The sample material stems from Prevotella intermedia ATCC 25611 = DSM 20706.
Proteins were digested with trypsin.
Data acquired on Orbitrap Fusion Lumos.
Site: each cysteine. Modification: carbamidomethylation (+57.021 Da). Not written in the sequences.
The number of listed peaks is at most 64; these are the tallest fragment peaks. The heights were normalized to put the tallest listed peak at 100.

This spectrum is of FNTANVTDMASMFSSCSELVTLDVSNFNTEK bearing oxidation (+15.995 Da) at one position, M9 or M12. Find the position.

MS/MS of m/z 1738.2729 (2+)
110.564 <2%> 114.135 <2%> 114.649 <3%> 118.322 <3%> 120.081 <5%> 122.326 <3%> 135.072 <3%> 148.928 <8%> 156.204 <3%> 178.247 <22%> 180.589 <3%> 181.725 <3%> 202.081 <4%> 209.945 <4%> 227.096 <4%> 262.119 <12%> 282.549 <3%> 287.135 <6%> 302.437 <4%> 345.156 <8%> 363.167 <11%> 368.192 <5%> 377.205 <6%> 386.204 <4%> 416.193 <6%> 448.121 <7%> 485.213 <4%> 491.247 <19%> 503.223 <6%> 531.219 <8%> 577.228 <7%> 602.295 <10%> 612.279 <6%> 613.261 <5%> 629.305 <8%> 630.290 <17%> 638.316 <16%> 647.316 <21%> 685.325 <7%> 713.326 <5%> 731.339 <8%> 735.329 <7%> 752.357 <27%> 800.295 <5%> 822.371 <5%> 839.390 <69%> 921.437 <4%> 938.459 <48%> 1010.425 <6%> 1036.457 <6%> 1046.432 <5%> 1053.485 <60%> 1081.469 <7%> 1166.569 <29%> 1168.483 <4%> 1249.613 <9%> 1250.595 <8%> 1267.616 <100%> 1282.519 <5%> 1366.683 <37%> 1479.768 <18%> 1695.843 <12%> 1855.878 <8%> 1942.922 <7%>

Fits M9, not M12: b9 at 1010.425 and b10 at 1081.469. The peptide is FNTANVTDM(+15.99)ASMFSSCSELVTLDVSNFNTEK; the site is M9.

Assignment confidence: 99%
Peak labels: 120.081 [Imm-F]; 202.081 [internal SN]; 262.119 [b2]; 287.135 [internal NTA]; 345.156 [b3-H2O]; 363.167 [b3]; 377.205 [y3]; 386.204 [internal TANV]; 416.193 [b4-H2O]; 491.247 [y4]; 531.219 [b5-NH3]; 629.305 [b6-H2O]; 630.290 [b6-NH3]; 638.316 [y5]; 647.316 [b6]; 731.339 [b7-NH3]; 735.329 [y6-NH3]; 752.357 [y6]; 822.371 [y7-NH3]; 839.390 [y7]; 921.437 [y8-NH3]; 938.459 [y8]; 1010.425 [b9]; 1036.457 [y9-NH3]; 1053.485 [y9]; 1081.469 [b10]; 1166.569 [y10]; 1249.613 [y11-H2O]; 1250.595 [y11-NH3]; 1267.616 [y11]; 1282.519 [b12-NH3]; 1366.683 [y12]; 1479.768 [y13]; 1695.843 [y15]; 1855.878 [y16]; 1942.922 [y17]